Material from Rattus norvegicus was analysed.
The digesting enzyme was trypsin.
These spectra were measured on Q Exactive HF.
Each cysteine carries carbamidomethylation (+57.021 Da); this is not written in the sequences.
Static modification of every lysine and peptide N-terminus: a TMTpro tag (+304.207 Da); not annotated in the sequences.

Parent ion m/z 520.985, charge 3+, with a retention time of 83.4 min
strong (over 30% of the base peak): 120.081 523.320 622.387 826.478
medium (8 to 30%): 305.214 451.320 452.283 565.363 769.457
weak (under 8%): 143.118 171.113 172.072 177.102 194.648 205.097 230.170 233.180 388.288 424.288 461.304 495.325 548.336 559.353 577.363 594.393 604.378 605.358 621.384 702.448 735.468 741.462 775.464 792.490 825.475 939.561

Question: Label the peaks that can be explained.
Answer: 451.320 (y1 +K) | 565.363 (y2 +N) | 735.468 (y4 +LG) | 792.490 (y5 +G) | 452.283 (b1 +F) | 523.320 (b2 +A) | 622.387 (b3 +V) | 769.457 (b4 +F) | 826.478 (b5 +G) | 939.561 (b6 +L) | 548.336 (y2-17) | 605.358 (y3-17) | 775.464 (y5-17) | 604.378 (b3-18) | 424.288 (a1) | 495.325 (a2) | 594.393 (a3) | 741.462 (a4) | 143.118 (internal AV-28) | 171.113 (internal AV) | 172.072 (internal GN) | 177.102 (internal FG-28) | 205.097 (internal FG) | 120.081 (imm F) | 305.214 (tag ion)

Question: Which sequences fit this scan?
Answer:
#1 FAVFGLGNK [very high, 99%]

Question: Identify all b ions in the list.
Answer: b1, b2, b3, b4, b5 and b6.

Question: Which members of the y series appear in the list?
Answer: y1, y2, y4 and y5.